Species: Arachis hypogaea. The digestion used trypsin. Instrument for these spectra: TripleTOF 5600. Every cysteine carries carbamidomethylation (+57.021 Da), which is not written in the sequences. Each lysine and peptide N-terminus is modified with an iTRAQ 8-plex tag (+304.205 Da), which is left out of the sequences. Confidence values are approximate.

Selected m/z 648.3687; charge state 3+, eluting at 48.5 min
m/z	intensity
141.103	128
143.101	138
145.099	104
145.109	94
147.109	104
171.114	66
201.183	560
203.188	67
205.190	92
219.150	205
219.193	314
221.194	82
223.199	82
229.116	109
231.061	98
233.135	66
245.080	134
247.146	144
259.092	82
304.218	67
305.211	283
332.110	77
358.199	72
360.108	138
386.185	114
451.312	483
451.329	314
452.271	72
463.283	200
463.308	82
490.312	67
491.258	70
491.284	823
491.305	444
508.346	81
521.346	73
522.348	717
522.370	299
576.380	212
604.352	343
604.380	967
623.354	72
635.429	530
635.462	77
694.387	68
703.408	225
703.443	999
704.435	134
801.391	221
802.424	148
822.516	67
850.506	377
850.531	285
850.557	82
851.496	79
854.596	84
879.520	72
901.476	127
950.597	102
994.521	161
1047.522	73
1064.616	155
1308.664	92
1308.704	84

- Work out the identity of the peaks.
  703.443 is b_3, 604.380 is b_2, 491.284 is b_1, 522.348 is y_2, 635.429 is y_3, 451.312 is y_1, 850.506 is b_4, 305.211 is intact tag, 576.380 is a_2, 994.521 is y_6, 1064.616 is b_6, 1308.664 is b_8, 879.520 is y_5

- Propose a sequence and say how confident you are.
  WIVFVDN(deam)EIAK
How sure: 95%
Lower-ranked matches: none close